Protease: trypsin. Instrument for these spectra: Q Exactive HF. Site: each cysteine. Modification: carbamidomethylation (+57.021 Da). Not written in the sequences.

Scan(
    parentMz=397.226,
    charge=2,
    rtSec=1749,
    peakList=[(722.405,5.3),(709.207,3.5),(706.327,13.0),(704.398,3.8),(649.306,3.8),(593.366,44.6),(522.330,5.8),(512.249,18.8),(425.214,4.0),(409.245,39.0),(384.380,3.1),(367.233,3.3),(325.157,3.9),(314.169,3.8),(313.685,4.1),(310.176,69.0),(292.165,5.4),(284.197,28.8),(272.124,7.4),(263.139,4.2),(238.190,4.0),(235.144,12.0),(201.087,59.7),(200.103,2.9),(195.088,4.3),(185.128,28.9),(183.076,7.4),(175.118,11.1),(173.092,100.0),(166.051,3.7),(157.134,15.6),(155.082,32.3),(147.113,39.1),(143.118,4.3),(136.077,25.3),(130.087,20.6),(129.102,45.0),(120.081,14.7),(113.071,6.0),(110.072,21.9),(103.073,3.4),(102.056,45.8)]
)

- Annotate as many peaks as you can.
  [(147.113, "y_1 +K"), (310.176, "y_2 +Y"), (409.245, "y_3 +V"), (522.330, "y_4 +I"), (593.366, "y_5 +A"), (722.405, "y_6 +E"), (201.087, "b_2 +AE"), (272.124, "b_3 +A"), (129.102, "y_1-H2O"), (130.087, "y_1-NH3"), (292.165, "y_2-H2O"), (704.398, "y_6-H2O"), (183.076, "b_2-H2O"), (173.092, "a_2"), (157.134, "int. AI-CO"), (185.128, "int. AI"), (235.144, "int. VY-CO"), (263.139, "int. VY"), (284.197, "int. AIV"), (314.169, "int. EAI"), (102.056, "immonium E"), (136.077, "immonium Y")]

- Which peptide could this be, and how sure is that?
  * AEAIVYK, high